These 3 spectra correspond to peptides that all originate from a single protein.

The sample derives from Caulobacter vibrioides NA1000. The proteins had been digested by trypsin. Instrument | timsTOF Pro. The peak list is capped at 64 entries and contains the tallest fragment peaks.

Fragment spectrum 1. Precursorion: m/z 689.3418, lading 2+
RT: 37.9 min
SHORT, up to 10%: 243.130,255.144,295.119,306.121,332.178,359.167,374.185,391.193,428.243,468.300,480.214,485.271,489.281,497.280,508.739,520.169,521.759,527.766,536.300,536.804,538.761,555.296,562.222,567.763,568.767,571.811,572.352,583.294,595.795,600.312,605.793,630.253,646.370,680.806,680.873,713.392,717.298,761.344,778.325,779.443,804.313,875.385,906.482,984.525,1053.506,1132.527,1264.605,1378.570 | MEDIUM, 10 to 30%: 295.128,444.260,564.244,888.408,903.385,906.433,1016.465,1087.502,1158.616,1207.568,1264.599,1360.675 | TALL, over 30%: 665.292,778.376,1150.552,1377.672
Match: IGGPFQLTDMNGK (0.99)
Explained peaks: 564.244 [y5], 665.292 [y6], 778.376 [y7], 906.433 [y8], 1053.506 [y9], 1150.552 [y10], 1207.568 [y11], 1264.599 [y12], 600.312 [b6], 713.392 [b7], 761.344 [y7-NH3], 583.294 [b6-NH3], 1377.672 [parent]

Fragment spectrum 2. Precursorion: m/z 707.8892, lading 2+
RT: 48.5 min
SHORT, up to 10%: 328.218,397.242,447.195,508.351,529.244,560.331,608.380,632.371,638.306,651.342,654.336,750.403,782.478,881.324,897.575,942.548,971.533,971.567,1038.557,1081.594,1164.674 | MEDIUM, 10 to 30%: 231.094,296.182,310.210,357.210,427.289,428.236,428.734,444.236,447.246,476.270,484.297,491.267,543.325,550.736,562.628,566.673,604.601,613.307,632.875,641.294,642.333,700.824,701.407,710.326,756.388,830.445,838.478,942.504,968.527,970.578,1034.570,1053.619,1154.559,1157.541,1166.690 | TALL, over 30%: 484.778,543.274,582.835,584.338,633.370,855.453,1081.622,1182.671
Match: DADKLNVVLITVD (0.99)
Explained peaks: 447.246 [y4], 560.331 [y5], 543.274 [b5], 756.388 [b7], 855.453 [b8], 428.236 [b8++], 968.527 [b9], 484.778 [b9++], 1081.622 [b10], 1182.671 [b11], 476.270 [b9-NH3++], 1164.674 [b11-H2O], 582.835 [b11-H2O++], 632.371 [b12-H2O++], 357.210 [internal-DKL], 427.289 [internal-VLIT]

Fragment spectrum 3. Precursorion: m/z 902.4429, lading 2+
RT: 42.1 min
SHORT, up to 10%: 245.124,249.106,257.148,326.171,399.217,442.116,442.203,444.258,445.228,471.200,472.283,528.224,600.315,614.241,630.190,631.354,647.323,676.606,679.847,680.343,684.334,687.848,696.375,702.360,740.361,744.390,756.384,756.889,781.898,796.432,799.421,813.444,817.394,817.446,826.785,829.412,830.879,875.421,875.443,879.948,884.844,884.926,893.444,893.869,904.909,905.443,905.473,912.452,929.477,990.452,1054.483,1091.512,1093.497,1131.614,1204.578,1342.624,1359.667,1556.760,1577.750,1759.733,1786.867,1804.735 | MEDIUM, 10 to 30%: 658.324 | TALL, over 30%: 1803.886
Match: IGGPFQLTDMNGKPVTE (0.99)
Explained peaks: 249.106 [y2], 445.228 [y4], 744.390 [y7], 875.421 [y8], 990.452 [y9], 1091.512 [y10], 1204.578 [y11], 740.361 [y13++], 817.394 [y15++], 600.315 [b6], 929.477 [b9], 1359.667 [b13], 680.343 [b13++], 658.324 [y12-NH3++], 696.375 [b7-NH3], 796.432 [b8-H2O], 912.452 [b9-NH3], 1342.624 [b13-NH3], 893.444 [parent-H2O++], 1803.886 [parent]

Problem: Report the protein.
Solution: SCO1/SenC family protein (CCNA_03618, A0A0H3CC20).

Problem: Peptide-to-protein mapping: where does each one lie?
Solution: IGGPFQLTDMNGK (34-46), IGGPFQLTDMNGKPVTE (34-50), DADKLNVVLITVD (88-100).

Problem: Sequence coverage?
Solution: 30 of 190 residues, which is 16%.